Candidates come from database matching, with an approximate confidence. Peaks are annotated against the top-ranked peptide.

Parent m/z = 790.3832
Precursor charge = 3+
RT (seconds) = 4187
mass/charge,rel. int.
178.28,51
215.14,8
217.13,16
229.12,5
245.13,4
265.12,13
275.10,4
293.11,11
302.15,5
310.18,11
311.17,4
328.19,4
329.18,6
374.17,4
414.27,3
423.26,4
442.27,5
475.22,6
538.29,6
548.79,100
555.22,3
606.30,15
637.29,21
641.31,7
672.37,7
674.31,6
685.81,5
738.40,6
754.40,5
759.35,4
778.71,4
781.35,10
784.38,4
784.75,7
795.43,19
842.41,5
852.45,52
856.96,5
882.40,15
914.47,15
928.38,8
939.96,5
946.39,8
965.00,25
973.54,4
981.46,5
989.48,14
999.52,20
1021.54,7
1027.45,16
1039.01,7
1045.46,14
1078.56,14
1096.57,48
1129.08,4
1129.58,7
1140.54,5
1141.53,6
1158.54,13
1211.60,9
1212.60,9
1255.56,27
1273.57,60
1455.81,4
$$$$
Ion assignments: 548.79: y10²⁺, 1273.57: b12, 852.45: y8, 1096.57: y10, 1255.56: b12-H2O, 999.52: y9, 795.43: y7, 1027.45: b10-H2O, 217.13: internal PF-CO, 606.30: y11²⁺, 1045.46: b10, 989.48: y19²⁺, 1078.56: y10-H2O, 1158.54: b11, 265.12: a2, 310.18: y2, 293.11: b2, 1212.60: y11 isotope, 1211.60: y11, 928.38: b9-H2O, 946.39: b9, 1039.01: y20²⁺, 738.40: y6, 1141.53: b11-H2O isotope, 475.22: b4-H2O, 538.29: y4, 1140.54: b11-H2O, 685.81: b13²⁺, 302.15: internal PFG, 229.12: internal LD, 245.13: internal PF, 759.35: b14²⁺, 374.17: b3-H2O, 275.10: b2-H2O, 784.38: precursor-H2O³⁺, 423.26: y3, 328.19: internal DVL
Possible identities:
1. EYVTGSHGDVLDPFGGSIDIYK | about even
2. EYVTGSHGDVIDPFGGSIDIYK | about even
Leucine and isoleucine cannot be told apart here.
Observed mass: 2368.128 Da

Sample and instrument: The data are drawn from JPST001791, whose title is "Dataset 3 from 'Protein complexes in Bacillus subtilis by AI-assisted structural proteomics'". The sample was sourced from Bacillus subtilis subsp. subtilis str. 168. Sample conditions: strain: 168; material: cells, soluble proteome; treatment: in-cell crosslinking with DSSO; extract: crosslinked peptides enriched by cation exchange and size exclusion chromatography. Proteolysis: trypsin. Source instrument: Orbitrap Fusion Lumos.